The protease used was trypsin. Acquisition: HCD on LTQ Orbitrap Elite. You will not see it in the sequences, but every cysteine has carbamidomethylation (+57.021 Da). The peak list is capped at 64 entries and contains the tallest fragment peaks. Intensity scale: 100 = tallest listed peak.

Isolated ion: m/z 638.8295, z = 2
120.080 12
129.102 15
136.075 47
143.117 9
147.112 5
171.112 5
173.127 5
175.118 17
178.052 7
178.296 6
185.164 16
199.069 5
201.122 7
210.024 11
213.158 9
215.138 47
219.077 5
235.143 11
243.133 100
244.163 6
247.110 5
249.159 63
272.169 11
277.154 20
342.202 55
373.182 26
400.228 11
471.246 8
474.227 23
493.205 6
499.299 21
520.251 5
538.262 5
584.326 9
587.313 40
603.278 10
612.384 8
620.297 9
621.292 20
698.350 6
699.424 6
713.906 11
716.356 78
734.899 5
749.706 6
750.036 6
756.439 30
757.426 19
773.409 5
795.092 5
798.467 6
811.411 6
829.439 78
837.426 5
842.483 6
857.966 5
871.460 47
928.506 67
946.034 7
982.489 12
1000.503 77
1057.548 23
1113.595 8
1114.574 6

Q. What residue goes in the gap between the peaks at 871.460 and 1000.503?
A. They sit 129.043 apart, and that matches glutamate (E) (residue mass 129.043).

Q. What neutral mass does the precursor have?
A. (m/z − 1.00728) × 2 = 1275.644 Da.

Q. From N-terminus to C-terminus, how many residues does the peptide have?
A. Length: 11 residues.

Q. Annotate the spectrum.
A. 175.118 (y1 +R), 272.169 (y2 +P), 400.228 (y3 +Q), 499.299 (y4 +V), 612.384 (y5 +I), 699.424 (y6 +S), 756.439 (y7 +G), 871.460 (y8 +D), 1000.503 (y9 +E), 1113.595 (y10 +L), 277.154 (b2 +YL), 982.489 (y9-H2O), 249.159 (a2), 136.075 (immonium Y)

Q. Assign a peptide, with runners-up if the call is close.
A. YLEDGSIVQPR
How sure: secure

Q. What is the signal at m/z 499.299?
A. Assignment for m/z 499.299: y4, i.e. the last 4 residues (VQPR), charge 1+.

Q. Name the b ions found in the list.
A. b2.